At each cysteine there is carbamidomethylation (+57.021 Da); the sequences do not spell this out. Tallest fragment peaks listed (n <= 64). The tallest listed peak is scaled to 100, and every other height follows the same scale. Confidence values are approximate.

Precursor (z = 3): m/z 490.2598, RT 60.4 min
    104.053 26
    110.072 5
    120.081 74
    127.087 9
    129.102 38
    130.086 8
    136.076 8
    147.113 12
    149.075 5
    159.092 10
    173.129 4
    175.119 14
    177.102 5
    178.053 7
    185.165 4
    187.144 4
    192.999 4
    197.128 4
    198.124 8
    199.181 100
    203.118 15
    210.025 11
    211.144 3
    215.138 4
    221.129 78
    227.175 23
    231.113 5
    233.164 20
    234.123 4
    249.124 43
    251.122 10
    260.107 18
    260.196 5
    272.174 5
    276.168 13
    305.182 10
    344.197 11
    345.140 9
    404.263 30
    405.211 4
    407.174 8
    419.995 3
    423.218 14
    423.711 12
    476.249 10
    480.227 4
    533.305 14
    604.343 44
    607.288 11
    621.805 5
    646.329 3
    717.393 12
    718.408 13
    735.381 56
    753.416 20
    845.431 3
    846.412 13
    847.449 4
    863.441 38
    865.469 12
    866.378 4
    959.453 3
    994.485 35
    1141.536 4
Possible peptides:
1. LLTFMQMAETRK, probability 99%
Mods: none | Chemical formula: C64H109N17O18S2 | Monoisotopic mass: 1467.7578 Da | Matched intensity: 70% | Bond coverage: 8 of 11 | Protein match: Eukaryotic translation initiation factor 3 subunit M (DPMN_000778, A0A9D4MK79) | Taxon: Dreissena polymorpha | Measured neutral mass: 1467.758 Da
Explained peaks:
104.053 immonium M
120.081 immonium F
129.102 y1-18
130.086 y1-17
147.113 y1
187.144 int LT-28
197.128 int LT-18
199.181 a2
215.138 int LT
221.129 int TF-28
227.175 b2
231.113 int TF-18
249.124 int TF
260.107 int MQ
404.263 y3
407.174 int FMQ
423.218 y7-18^2+
423.711 y7-17^2+
533.305 y4
604.343 y5
621.805 y10^2+
735.381 y6
845.431 y7-18
846.412 y7-17
863.441 y7
994.485 y8

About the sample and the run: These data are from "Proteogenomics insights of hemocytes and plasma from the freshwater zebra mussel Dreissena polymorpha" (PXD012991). Species of origin: Dreissena polymorpha. Protein cleavage by trypsin. MS used: Q Exactive.